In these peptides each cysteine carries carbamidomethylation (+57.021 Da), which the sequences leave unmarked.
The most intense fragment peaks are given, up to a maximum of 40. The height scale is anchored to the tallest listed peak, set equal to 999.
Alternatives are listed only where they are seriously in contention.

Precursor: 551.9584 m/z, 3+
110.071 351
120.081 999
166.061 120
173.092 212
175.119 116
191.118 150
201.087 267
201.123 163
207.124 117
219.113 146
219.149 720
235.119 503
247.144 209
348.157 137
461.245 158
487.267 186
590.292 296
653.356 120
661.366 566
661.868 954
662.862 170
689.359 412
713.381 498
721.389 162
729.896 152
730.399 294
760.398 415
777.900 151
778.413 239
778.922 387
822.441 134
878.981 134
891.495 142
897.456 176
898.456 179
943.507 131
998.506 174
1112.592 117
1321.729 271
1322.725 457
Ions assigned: {"y1 +R": 175.119, "y11++": 662.862, "y12++ +T": 713.381, "y13++ +E": 777.900, "b6-NH3": 653.356, "a2": 201.123, "imm. F": 120.081}
Possible peptides: {"VETALRPYDLSFSR": "90%"}
Share of listed intensity explained: 20%
Cleavages seen: 4 of 13
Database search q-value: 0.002
Protein's organism: Mycobacterium tuberculosis
Stretches of unproven order: A4-S13
Likely co-fragmented peptide: VFAELSPHPLLTHAVEQTGR/4 at m/z 551.30, with b2 247.144, y4 461.245, y5 590.292, y6 689.359, y7 760.398, y8 897.456, y9 998.506, y12 1321.729

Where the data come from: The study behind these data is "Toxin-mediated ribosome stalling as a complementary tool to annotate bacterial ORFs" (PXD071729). This sample is of Mycobacterium tuberculosis H37Rv origin. Digestion: trypsin. The data come from Orbitrap Eclipse.